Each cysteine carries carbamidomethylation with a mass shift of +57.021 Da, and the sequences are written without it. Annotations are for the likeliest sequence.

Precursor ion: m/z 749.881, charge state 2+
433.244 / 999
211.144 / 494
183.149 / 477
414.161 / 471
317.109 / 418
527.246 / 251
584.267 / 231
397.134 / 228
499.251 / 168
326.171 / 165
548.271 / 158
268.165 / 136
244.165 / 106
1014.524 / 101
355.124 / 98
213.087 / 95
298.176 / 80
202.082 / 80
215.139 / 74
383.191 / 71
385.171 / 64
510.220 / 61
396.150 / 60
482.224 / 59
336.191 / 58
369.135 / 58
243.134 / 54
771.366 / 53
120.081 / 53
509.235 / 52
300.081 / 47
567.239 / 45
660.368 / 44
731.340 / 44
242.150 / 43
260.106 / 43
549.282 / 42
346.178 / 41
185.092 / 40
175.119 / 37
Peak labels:
| m/z | ion |
|---|---|
| 244.165 | y2 +PK |
| 1014.524 | y9 |
| 243.134 | b2 +LE |
| 499.251 | y9-NH3 2+ |
| 215.139 | a2 |
Candidate: LEGNAPTVTWADPK
Reliability: 60%
Neutral mass: 1497.747 Da

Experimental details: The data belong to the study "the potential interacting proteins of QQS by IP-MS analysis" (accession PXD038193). Organism(s): Arabidopsis thaliana. Enzymatic digestion was performed using trypsin. Fragment spectra were generated by HCD and measured on LTQ.